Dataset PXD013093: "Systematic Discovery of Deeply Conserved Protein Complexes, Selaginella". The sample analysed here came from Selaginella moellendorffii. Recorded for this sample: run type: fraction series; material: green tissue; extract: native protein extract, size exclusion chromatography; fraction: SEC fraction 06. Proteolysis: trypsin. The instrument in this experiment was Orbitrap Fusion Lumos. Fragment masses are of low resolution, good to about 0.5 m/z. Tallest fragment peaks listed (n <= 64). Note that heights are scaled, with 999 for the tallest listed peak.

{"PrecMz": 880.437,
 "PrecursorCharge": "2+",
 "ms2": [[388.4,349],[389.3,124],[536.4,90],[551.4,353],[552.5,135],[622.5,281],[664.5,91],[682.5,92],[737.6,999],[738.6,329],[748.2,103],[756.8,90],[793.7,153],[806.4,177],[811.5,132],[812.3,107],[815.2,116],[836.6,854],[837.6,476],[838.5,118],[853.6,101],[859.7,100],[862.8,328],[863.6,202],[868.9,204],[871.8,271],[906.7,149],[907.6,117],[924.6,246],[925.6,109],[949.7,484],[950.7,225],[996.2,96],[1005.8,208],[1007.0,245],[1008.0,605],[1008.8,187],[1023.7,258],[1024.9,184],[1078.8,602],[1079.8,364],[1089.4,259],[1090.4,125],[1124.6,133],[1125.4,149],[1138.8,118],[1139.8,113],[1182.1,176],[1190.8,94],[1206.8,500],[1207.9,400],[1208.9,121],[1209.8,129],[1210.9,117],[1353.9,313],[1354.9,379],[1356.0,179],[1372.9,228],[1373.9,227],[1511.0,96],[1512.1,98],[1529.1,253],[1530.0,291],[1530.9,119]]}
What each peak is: 388.4 [y4]; 551.4 [y5 +Y]; 622.5 [y6 +A]; 737.6 [y7 +D]; 836.6 [y8 +V]; 949.7 [y9 +I]; 1078.8 [y10 +E]; 1206.8 [y11 +Q]; 1353.9 [y12 +F]; 1512.1 [y14 +SA]; 756.8 [y14²⁺]; 682.5 [b6]; 811.5 [b7 +E]; 924.6 [b8 +I]; 1023.7 [b9 +V]; 1138.8 [b10 +D]; 1209.8 [b11 +A]; 1372.9 [b12 +Y]; 1529.1 [b14 +GV]; 536.4 [b5-H2O]; 664.5 [b6-H2O]; 906.7 [b8-H2O]; 1005.8 [b9-H2O]; 1354.9 [b12-H2O]; 871.8 [precursor-H2O²⁺]; 552.5 [y5+i]; 738.6 [y7+i]; 837.6 [y8+i]; 925.6 [b8+i]; 950.7 [y9+i]; 1024.9 [b9+i]; 1079.8 [y10+i]; 1207.9 [y11+i]; 1210.9 [b11+i]; 1356.0 [b12-H2O+i]; 1373.9 [b12+i]; 1530.0 [b14+i]
Interpretation: FTSAFQEIVDAYGVGR
Reliability: 0.99
Share of listed intensity explained: 70% | Backbone bonds with an ion: 11 of 15 | Order taken from the database: F1-T2, S3-A4, G13-V14, G15-R16